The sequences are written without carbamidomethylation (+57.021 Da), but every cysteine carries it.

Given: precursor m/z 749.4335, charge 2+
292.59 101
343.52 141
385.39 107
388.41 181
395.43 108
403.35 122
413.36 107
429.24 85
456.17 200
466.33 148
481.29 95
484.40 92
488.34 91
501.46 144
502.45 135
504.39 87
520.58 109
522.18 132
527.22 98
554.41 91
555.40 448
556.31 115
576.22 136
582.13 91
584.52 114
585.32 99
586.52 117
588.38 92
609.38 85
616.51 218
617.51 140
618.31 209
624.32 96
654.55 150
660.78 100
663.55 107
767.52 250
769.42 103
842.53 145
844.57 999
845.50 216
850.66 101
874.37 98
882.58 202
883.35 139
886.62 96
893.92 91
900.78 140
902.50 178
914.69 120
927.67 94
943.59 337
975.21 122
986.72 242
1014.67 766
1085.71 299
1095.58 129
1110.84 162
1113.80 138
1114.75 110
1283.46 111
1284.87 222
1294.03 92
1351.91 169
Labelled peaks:
388.41,y3
501.46,y4
616.51,y5
844.57,y7
943.59,y8
1014.67,y9
1085.71,y10
413.36,b4
484.40,b5
555.40,b6
654.55,b7
767.52,b8
882.58,b9
1110.84,b11
466.33,b5-H2O
385.39,a4
1351.91,b13 or y13-NH3
556.31,b6+i
845.50,y7+i
Hits:
* EAIVAAVIDDLLQK	very strong
Calculated monoisotopic mass: 1496.8450 Da; Error: +5.0 ppm; Matched intensity: 48%; Backbone bonds with an ion: 8 of 13; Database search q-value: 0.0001; Precursor neutral mass: 1496.852 Da

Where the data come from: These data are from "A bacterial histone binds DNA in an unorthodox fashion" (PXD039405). Conditions of this sample: organism: Bdellovibrio bacteriovorus; material: cells; extract: sucrose gradient top fraction (soluble cytosolic proteins); method: LTQ Orbitrap Velos, CID, 120 min stepped gradient. Cleavage enzyme: trypsin. Fragmentation by CID. Fragments were measured at unit resolution, so match them within 0.5 m/z.